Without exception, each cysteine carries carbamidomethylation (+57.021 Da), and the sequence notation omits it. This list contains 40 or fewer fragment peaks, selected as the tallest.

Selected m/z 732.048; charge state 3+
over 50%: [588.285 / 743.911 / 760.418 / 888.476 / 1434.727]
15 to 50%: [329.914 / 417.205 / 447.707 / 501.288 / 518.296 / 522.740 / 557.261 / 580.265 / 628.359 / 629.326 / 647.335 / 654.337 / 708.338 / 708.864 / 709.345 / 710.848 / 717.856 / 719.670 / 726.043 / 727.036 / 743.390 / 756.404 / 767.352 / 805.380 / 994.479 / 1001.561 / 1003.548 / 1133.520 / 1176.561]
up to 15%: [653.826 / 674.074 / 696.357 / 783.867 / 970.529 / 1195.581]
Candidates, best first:
  SKSNQYPSTSLIQIEGVNTK (0.90)
Mods: none; Share of listed intensity explained: 67%; Precursor neutral mass: 2193.122 Da; Order taken from the database: S1-N4, Q5-Y6, S8-L11, G16-K20
Annotated peaks:
417.205 b4
501.288 y9++
518.296 y5
588.285 b11-H2O++
629.326 y6-H2O
647.335 y6
653.826 b12++
708.338 b6
708.864 b13-H2O++
709.345 b13-NH3++
717.856 b13++
726.043 precursor-H2O+++
743.390 y7-NH3
743.911 y14++
760.418 y7
805.380 b7
888.476 y8
1001.561 y9
1176.561 b11-NH3
1434.727 b13

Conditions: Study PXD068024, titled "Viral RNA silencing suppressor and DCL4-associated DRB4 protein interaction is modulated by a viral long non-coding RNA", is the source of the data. The analysed material came from Nicotiana benthamiana. The study searches for host protein partners of the beet necrotic yellow vein virus silencing suppressor p14 in Nicotiana benthamiana leaves. Partners were captured by anti-Flag immunoprecipitation of transiently expressed Flag-p14 (against untagged p14) and by TurboID proximity labelling of TurboID-EYFP-p14 (against TurboID-EYFP), three biological replicates per construct, followed by LC-MS/MS. The sample: material: leaf; treatment: TurboID-EYFP-p14 (bait); extract: streptavidin enrichment of biotinylated proteins; dose: 200 µM biotin; time: 40 h post-infiltration plus 6 h biotin; method: timsTOF Pro 2, DDA. Proteolytic enzyme: trypsin.